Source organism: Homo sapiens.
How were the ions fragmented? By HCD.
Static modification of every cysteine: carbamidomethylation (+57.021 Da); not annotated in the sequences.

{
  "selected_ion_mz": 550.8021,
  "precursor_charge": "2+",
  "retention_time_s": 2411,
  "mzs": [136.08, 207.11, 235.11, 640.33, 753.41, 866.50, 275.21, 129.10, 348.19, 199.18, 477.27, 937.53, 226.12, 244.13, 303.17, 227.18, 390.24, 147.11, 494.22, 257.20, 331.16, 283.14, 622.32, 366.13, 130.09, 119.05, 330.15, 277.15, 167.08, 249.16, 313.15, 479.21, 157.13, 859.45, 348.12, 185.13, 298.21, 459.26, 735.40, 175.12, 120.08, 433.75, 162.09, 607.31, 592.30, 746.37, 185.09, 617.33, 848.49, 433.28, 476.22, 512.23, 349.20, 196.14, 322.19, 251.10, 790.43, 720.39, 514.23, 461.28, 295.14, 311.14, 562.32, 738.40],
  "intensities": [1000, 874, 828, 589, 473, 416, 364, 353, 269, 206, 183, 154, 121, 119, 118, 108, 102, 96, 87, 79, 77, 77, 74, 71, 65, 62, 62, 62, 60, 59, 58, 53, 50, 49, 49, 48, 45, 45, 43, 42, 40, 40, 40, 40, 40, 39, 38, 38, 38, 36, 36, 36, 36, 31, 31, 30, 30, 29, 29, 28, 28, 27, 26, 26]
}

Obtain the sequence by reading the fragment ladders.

The precursor sits at m/z 550.8021 with charge 2+, so the neutral mass is 1099.590 Da.

Series: y; read from: C-terminus; start: water plus a proton (19.018):
y1 147.11: +128.09 = K
y2 275.21: +128.10 = K
y3 390.24: +115.03 = D
y4 477.27: +87.03 = S
y5 640.33: +163.06 = Y
y6 753.41: +113.08 = L/I
y7 866.50: +113.09 = L/I
y8 937.53: +71.03 = A
Spacing between the final y ion and MH+: 163.07 = Y

The b ions, taken from the N-terminus, build up from a proton (1.007):
b2 235.11: +234.10 = maybe A + Y, or F + S, or H + P; order not shown
b3 348.19: +113.08 = L/I
b4 461.28: +113.09 = L/I

The matched peptide is YALLYSDKK, calculated mass 1099.591 Da. The masses do not tell L from I, so that choice is not read from the ladders.

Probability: 99%
Peaks accounted for:
m/z 147.11: y1 +K
m/z 275.21: y2 +K
m/z 390.24: y3 +D
m/z 477.27: y4 +S
m/z 640.33: y5 +Y
m/z 753.41: y6 +L
m/z 866.50: y7 +L
m/z 433.75: y7^2+
m/z 937.53: y8 +A
m/z 235.11: b2 +YA
m/z 348.19: b3 +L
m/z 461.28: b4 +L
m/z 129.10: y1-H2O
m/z 130.09: y1-NH3
m/z 257.20: y2-H2O
m/z 459.26: y4-H2O
m/z 622.32: y5-H2O
m/z 735.40: y6-H2O
m/z 848.49: y7-H2O
m/z 207.11: a2
m/z 433.28: a4
m/z 157.13: int(AL-CO)
m/z 185.13: int(AL)
m/z 199.18: int(LL-CO)
m/z 227.18: int(LL)
m/z 244.13: int(DK)
m/z 249.16: int(LY-CO)
m/z 251.10: int(YS)
m/z 277.15: int(LY)
m/z 298.21: int(ALL)
m/z 313.15: int(SDK-H2O)
m/z 331.16: int(SDK)
m/z 366.13: int(YSD)
m/z 479.21: int(LYSD)
m/z 494.22: int(YSDK)
m/z 136.08: Y immonium